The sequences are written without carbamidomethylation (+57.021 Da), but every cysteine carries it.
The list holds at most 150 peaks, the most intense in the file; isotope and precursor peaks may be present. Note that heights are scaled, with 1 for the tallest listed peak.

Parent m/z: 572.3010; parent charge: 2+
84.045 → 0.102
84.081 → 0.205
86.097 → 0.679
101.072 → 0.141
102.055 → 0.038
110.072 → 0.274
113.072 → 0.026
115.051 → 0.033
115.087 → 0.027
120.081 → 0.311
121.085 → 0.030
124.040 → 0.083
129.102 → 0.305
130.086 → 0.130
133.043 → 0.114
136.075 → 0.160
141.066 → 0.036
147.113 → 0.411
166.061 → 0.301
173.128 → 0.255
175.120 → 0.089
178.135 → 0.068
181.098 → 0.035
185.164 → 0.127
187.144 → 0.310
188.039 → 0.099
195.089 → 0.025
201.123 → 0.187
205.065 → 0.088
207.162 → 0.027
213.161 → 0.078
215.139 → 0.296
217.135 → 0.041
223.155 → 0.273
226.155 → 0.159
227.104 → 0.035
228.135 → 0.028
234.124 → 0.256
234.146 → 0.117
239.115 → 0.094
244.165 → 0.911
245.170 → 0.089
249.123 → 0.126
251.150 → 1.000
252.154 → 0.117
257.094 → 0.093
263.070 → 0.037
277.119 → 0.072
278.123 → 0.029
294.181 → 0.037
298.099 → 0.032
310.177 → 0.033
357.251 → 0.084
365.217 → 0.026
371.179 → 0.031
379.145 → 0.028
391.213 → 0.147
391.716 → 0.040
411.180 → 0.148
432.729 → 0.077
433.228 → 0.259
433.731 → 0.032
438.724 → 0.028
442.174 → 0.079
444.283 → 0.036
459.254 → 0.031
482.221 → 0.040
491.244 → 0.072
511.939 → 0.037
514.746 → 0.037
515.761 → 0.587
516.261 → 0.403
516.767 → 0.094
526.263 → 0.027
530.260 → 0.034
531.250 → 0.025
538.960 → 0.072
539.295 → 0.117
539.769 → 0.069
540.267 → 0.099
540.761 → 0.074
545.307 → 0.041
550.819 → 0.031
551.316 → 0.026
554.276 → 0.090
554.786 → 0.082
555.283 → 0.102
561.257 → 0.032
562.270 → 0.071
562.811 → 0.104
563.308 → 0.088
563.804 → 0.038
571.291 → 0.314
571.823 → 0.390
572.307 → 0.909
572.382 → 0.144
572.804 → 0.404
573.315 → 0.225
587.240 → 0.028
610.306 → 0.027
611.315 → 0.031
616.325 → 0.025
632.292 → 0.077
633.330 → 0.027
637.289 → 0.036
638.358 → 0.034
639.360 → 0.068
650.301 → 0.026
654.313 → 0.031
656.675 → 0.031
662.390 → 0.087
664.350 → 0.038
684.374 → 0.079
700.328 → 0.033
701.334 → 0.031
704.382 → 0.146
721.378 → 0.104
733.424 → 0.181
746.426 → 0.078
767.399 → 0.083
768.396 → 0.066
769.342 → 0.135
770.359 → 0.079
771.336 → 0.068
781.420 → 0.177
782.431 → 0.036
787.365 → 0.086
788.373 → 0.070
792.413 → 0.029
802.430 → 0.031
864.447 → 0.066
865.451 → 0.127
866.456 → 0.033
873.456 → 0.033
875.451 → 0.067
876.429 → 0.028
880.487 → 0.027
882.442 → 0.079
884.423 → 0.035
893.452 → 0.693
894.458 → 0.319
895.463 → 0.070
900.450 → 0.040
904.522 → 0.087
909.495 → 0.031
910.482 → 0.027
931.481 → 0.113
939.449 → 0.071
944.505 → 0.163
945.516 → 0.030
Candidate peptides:
1. LHCAFASLPK	99%
Calculated monoisotopic mass: 1142.5907 Da | Matched intensity: 54% | Bonds covered: 8 of 9 | Observed mass: 1142.587 Da | Order taken from the database: F5-A6
Fragment ions: 251.15 b(2); 244.17 y(2); 572.31 p++; 893.45 y(8); 86.10 L/I immonium; 515.76 y(9)++; 147.11 y(1); 572.80 p++ isotope; 516.26 y(9)++ isotope; 894.46 y(8) isotope; 120.08 F immonium; 129.10 y(1)-H2O; 110.07 H immonium; 223.16 a(2); 173.13 int. SL-CO; 84.08 K-NH3 immonium; 201.12 int. SL; 733.42 y(7); 226.16 y(2)-H2O; 411.18 b(3); 769.34 b(7)-H2O; 130.09 y(1)-NH3; 252.15 b(2) isotope; 133.04 C(cam) immonium; 516.77 y(9)++ 2nd isotope; 245.17 y(2) isotope; 662.39 y(6); 787.37 b(7); 357.25 y(3); 882.44 b(8)-H2O; 895.46 y(8) 2nd isotope; 788.37 b(7) isotope; 875.45 y(8)-H2O; 900.45 b(8); 482.22 b(4); 444.28 y(4); 700.33 b(6); 298.10 int. HC; 121.09 F immonium isotope; 438.72 y(8)-NH3++; 379.15 int. CAF; 876.43 y(8)-NH3

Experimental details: Sample species: Homo sapiens. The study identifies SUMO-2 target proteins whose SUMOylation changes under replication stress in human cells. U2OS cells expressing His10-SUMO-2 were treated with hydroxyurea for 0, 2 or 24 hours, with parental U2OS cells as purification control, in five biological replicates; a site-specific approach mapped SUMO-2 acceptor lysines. enzyme=trypsin. Fragmentation by HCD.